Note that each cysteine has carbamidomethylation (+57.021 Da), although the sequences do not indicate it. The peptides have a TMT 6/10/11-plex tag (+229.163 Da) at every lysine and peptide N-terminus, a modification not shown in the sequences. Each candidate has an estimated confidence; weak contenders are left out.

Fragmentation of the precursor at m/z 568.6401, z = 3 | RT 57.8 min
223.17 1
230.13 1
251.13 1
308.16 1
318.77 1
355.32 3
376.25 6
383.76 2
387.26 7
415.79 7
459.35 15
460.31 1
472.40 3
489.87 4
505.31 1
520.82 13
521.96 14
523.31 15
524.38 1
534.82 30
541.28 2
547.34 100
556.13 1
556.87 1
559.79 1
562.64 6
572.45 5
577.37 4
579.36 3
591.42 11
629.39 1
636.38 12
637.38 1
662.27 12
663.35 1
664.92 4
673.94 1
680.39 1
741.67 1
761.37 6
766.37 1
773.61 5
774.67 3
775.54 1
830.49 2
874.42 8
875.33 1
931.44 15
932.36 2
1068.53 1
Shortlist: {"DSDDVLGHIM[Oxidation]K": "99%"}
Modified residues: oxidation on M10; Chemical formula: C67[13C]8H124N16[15N]2O24S; Explained intensity: 78%; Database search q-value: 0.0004; From protein: Protein timeless homolog (TIMELESS, Q9UNS1); Protein positions: 906-916; Order not fixed by the main ion series: D1-D3
Annotation: 376.25 y1; 387.26 y4 2+; 415.79 y5 2+; 472.40 y6 2+; 521.96 y7 2+; 523.31 y2; 524.38 y2 isotope; 534.82 b8 2+; 547.34 b3; 562.64 parent-H2O 3+; 579.36 y8 2+; 591.42 b9 2+; 636.38 y3; 637.38 y3 isotope; 662.27 b4; 663.35 b4 isotope; 664.92 b10 2+; 761.37 b5; 830.49 y5; 874.42 b6; 875.33 b6 isotope; 931.44 b7; 932.36 b7 isotope; 1068.53 b8

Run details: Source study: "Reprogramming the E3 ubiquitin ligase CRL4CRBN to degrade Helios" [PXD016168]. Source species: Homo sapiens. Sample details: run type: fraction series; strain: Jurkat; material: cells; health: T-cell acute lymphoblastic leukemia cell line; time: 4 hours; tmt channels: vehicle (DMSO) x3, ALV1 1 µM, ALV2 1 µM; fraction: 2. Digest: trypsin. Mass spectrometer Orbitrap Fusion Lumos, fragmentation CID. Fragment tolerance: 0.5 m/z.